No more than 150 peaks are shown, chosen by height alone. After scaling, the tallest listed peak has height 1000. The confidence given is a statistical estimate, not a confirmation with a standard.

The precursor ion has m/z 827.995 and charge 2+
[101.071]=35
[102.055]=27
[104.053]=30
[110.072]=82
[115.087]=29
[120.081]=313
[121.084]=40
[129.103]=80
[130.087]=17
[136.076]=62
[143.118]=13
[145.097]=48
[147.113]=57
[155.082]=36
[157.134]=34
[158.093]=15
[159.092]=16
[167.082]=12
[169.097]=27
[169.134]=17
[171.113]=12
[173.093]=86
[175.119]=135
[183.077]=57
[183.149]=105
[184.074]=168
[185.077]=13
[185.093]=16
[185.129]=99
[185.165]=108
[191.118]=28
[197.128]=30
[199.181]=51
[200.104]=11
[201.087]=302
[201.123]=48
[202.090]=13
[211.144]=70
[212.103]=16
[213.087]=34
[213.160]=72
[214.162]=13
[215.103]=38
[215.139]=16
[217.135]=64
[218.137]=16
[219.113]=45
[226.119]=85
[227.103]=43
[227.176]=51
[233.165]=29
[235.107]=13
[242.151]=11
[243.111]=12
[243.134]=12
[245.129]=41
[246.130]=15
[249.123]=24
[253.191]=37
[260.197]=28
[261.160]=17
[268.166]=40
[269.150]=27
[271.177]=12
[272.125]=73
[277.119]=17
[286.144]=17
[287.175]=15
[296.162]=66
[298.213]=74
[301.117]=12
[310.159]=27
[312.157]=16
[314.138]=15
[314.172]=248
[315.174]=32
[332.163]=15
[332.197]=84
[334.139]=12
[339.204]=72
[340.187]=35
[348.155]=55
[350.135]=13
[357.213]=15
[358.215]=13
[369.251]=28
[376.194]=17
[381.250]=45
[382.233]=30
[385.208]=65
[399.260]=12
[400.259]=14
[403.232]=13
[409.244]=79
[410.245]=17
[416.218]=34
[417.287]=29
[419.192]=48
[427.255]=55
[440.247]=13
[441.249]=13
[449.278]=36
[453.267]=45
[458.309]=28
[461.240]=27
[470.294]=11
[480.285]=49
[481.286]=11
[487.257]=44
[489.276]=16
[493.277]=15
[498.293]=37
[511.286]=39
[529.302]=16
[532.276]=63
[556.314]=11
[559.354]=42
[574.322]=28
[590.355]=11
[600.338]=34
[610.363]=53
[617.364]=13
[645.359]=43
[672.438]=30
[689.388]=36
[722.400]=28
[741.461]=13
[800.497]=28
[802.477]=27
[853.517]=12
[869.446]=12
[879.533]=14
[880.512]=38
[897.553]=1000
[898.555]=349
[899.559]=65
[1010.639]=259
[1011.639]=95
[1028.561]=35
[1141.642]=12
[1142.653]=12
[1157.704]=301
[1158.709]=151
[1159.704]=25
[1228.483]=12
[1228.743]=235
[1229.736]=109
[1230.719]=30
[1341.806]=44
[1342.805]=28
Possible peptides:
1) EALLAFLPQLTAVIR (prob. 99%)
Elemental formula: C78H131N19O20
Share of listed intensity explained: 69%
Protein match: U3 small nucleolar RNA-associated protein 10 (rbg-5, Q7RZM8)
Position in protein: 1301-1315
Stretches of unproven order: E1-A2, A12-I14
Fragment matches:
101.071 imm(Q)
102.055 a1
120.081 imm(F)
121.084 imm(F) 13C
143.118 AV-CO internal
157.134 AL-CO internal
158.093 y1-NH3
171.113 AV internal
173.093 a2
175.119 y1
183.077 b2-H2O
183.149 LP-CO internal
185.129 AL internal
185.165 VI-CO internal
191.118 AF-CO internal
197.128 LT-H2O internal
199.181 LL-CO internal
201.087 b2
202.090 b2 13C
211.144 LP internal
213.160 VI internal
214.162 VI internal 13C
215.139 LT internal
219.113 AF internal
226.119 PQ internal
227.176 LL internal
233.165 FL-CO internal
242.151 QL internal
261.160 FL internal
271.177 y2-NH3
296.162 b3-H2O
298.213 ALL internal
314.172 b3
315.174 b3 13C
332.197 LAF internal
339.204 LPQ internal
358.215 FLP internal
369.251 ALLA internal
399.260 a4
409.244 b4-H2O
410.245 b4-H2O 13C
427.255 b4
440.247 PQLT internal
449.278 y8++
458.309 y4
470.294 a5
480.285 b5-H2O
481.286 b5-H2O 13C
498.293 b5
511.286 PQLTA internal
559.354 y5
617.364 a6
645.359 b6
672.438 y6
800.497 y7
879.533 y8-H2O
897.553 y8
898.555 y8 13C
899.559 y8 13C2
1010.639 y9
1011.639 y9 13C
1157.704 y10
1158.709 y10 13C
1159.704 y10 13C2
1228.743 y11
1229.736 y11 13C

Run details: This one is from Neurospora crassa. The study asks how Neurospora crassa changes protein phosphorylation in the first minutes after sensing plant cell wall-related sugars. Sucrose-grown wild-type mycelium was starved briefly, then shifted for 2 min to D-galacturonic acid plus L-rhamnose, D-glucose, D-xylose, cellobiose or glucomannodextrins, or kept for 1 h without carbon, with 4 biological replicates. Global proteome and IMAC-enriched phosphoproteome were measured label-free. Conditions of this sample: strain: FGSC 2489; genotype: wild type; medium: Vogel's salts, pre-grown on 2% sucrose; treatment: D-galacturonic acid + L-rhamnose; dose: 1 mM each; time: 2 minute. The peptides result from digestion with trypsin. Note that the instrument was Q Exactive.